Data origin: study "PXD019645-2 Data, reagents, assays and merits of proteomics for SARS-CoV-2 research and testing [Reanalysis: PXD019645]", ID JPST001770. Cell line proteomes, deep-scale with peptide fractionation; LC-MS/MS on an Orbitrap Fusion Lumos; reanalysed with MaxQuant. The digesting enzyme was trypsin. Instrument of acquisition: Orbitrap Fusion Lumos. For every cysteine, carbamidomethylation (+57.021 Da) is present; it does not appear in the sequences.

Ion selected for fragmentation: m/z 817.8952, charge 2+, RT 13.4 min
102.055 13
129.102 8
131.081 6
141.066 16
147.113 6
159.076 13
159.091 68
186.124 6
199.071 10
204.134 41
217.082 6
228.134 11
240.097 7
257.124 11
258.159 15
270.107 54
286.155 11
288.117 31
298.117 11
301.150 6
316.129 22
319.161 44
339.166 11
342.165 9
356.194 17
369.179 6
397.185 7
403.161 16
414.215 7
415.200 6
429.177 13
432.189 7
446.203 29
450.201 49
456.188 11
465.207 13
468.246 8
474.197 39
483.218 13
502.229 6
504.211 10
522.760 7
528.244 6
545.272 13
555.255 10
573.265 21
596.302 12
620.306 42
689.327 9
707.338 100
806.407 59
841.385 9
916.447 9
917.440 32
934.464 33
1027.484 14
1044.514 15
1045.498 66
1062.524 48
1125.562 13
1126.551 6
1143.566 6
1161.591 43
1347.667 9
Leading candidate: ASEWVQQVSGLMDGK - confident, 99%
Mods: none
Elemental formula: C70H111N19O24S
Error: -0.7 ppm
Measured neutral mass: 1633.776 Da
Order taken from the database: A1-S2, G10-L11
Fragment matches:
102.055 Imm-E
129.102 y1-H2O
131.081 a2
141.066 b2-H2O
147.113 y1
159.076 b2
159.091 Imm-W
186.124 y2-H2O
199.071 internal SE-H2O
204.134 y2
217.082 internal SE
228.134 internal VQ
257.124 internal QQ
258.159 internal WV-CO
270.107 b3-H2O
286.155 internal WV
288.117 b3
298.117 internal EW-H2O
301.150 y3-H2O
316.129 internal EW
319.161 y3
356.194 internal VQQ
397.185 internal EWV-H2O
403.161 internal SEW
414.215 internal WVQ
415.200 internal EWV
432.189 y4-H2O
446.203 a4
450.201 y4
456.188 b4-H2O
474.197 b4
502.229 internal SEWV
522.760 y10-H2O++
545.272 y5-H2O
555.255 b5-H2O
573.265 b5
620.306 y6
689.327 y7-H2O
707.338 y7
806.407 y8
916.447 y9-H2O
917.440 y9-NH3
934.464 y9
1044.514 y10-H2O
1045.498 y10-NH3
1062.524 y10
1161.591 y11
1347.667 y12